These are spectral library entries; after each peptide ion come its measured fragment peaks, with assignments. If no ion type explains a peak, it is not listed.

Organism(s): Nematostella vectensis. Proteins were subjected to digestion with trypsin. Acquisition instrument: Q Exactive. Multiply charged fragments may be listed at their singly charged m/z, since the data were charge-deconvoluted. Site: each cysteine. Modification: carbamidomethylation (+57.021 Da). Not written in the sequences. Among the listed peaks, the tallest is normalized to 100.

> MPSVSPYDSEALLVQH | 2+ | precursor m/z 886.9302
m_z:136.076 | ab:20 | ann:Imm-Y
m_z:156.077 | ab:100 | ann:y1+
m_z:157.097 | ab:8 | ann:internal-PS-CO
m_z:159.112 | ab:7 | ann:internal-SV-CO
m_z:167.081 | ab:14 | ann:internal-PS-H2O
m_z:185.092 | ab:25 | ann:internal-PS
m_z:185.128 | ab:4 | ann:internal-AL
m_z:187.107 | ab:12 | ann:internal-SV
m_z:201.106 | ab:18 | ann:a2+
m_z:213.160 | ab:6 | ann:internal-LV
m_z:228.134 | ab:4 | ann:internal-VQ
m_z:229.100 | ab:24 | ann:b2+
m_z:266.123 | ab:28 | ann:y2-H2O+
m_z:266.150 | ab:28 | ann:internal-PSV-H2O
m_z:267.108 | ab:52 | ann:y2-NH3+
m_z:284.133 | ab:25 | ann:y2+
m_z:284.160 | ab:19 | ann:internal-PSV
m_z:298.122 | ab:47 | ann:b3-H2O+
m_z:316.132 | ab:44 | ann:b3+
m_z:371.192 | ab:35 | ann:internal-PSVS
m_z:376.149 | ab:20 | ann:internal-PYD
m_z:383.203 | ab:24 | ann:y3+
m_z:387.206 | ab:23 | ann:a4+
m_z:397.191 | ab:28 | ann:b4-H2O+
m_z:415.206 | ab:28 | ann:b4+
m_z:463.183 | ab:13 | ann:internal-SPYD
m_z:484.223 | ab:15 | ann:b5-H2O+
m_z:496.288 | ab:30 | ann:y4+
m_z:502.234 | ab:31 | ann:b5+
m_z:592.224 | ab:13 | ann:internal-PYDSE
m_z:609.373 | ab:13 | ann:y5+
m_z:636.319 | ab:6 | ann:y11++
m_z:663.265 | ab:13 | ann:internal-PYDSEA
m_z:680.404 | ab:9 | ann:y6+
m_z:821.401 | ab:10 | ann:y15++
m_z:896.477 | ab:14 | ann:y8+
m_z:1093.461 | ab:4 | ann:b10+
m_z:1164.486 | ab:19 | ann:b11+
m_z:1174.581 | ab:4 | ann:y10+
m_z:1254.596 | ab:5 | ann:y11-NH3+
m_z:1271.628 | ab:71 | ann:y11+
m_z:1277.579 | ab:9 | ann:b12+
m_z:1340.631 | ab:6 | ann:y12-H2O+
m_z:1358.662 | ab:55 | ann:y12+
m_z:1544.744 | ab:12 | ann:y14+
Match probability: 99%